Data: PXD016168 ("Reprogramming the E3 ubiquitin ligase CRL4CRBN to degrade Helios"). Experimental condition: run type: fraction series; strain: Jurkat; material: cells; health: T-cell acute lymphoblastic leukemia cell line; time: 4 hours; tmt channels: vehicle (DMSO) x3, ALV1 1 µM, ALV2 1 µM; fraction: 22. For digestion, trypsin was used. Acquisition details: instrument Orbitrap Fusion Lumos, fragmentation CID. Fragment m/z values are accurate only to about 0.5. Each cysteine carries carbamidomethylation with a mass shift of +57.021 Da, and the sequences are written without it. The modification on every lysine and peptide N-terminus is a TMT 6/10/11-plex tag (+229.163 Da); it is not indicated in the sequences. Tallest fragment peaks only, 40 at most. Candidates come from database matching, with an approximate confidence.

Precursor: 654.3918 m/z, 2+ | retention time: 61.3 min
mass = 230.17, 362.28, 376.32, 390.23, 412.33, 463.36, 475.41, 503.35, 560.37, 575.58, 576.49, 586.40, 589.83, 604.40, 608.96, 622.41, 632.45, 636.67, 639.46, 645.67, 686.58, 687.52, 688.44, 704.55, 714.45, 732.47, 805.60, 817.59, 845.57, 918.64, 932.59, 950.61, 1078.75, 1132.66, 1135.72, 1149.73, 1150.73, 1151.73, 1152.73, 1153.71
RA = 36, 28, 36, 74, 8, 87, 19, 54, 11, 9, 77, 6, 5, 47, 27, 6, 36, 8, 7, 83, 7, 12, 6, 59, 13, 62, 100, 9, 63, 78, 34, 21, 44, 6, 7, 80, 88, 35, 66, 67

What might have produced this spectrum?
  CLTQLSK, 99%

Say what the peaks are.
376.32: y1+ | 463.36: y2+ | 576.49: y3+ | 704.55: y4+ | 805.60: y5+ | 918.64: y6+ | 390.23: b1+ | 503.35: b2+ | 604.40: b3+ | 732.47: b4+ | 845.57: b5+ | 932.59: b6+ | 686.58: y4-H2O+ | 687.52: y4-NH3+ | 586.40: b3-H2O+ | 714.45: b4-H2O+ | 362.28: a1+ | 475.41: a2+ | 817.59: a5+ | 645.67: prec-H2O++ | 688.44: y4-NH3+ iso1

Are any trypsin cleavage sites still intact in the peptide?
Zero.

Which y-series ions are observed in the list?
y1, y2, y3, y4, y5 and y6.

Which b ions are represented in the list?
b1, b2, b3, b4, b5 and b6.

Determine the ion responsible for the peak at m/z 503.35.
The identity of the m/z 503.35 peak is b2+: the first 2 residues (CL), charge 1+.